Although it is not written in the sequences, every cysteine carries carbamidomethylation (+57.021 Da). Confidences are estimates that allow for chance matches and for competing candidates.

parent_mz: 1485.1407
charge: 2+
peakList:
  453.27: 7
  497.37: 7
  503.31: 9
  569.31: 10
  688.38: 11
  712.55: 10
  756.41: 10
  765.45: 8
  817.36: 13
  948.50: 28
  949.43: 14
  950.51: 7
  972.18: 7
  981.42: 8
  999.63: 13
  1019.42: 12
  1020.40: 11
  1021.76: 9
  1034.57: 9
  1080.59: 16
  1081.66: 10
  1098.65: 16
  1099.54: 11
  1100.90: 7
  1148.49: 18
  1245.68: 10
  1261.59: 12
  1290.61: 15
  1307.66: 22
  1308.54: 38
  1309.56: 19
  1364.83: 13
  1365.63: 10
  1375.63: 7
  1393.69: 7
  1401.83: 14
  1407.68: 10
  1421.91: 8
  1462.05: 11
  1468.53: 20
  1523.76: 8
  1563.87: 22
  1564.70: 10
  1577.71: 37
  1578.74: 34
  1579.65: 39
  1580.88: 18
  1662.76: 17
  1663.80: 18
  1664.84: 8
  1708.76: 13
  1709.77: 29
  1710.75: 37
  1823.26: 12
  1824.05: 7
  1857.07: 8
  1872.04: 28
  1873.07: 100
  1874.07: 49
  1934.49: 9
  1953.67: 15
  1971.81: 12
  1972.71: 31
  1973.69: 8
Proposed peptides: {"AGIQGDDVNEVYMGNVCQAMEGQAPCR": "99%"}
Molecular formula: C119H189N37O44S4; Calculated mass: 2968.2572 Da; Matched intensity: 38%
Explained peaks:
503.31,y4
688.38,y6 +GQ
817.36,y7 +E
948.50,y8 +M
1019.42,y9 +A
1307.66,y11 +CQ
1577.71,y14 +GNV
1708.76,y15 +M
1872.04,y16 +Y
756.41,b8
999.63,b10 +NE
1098.65,b11 +V
1261.59,b12 +Y
1563.87,b15 +MGN
1662.76,b16 +V
1290.61,y11-NH3
981.42,b10-H2O
1080.59,b11-H2O
1375.63,b13-NH3
1364.83,y24^2 or a13
949.43,y8+i
1099.54,b11+i
1564.70,b15+i
1578.74,y14+i
1663.80,b16+i

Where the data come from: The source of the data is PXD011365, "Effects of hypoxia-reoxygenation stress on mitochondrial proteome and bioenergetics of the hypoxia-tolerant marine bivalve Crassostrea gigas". organism=Magallana gigas. Sample details: material: gill mitochondria; extract: phosphoprotein-enriched mitochondrial proteins. Digestion: trypsin. The fragment scans are low resolution (about ±0.5 m/z).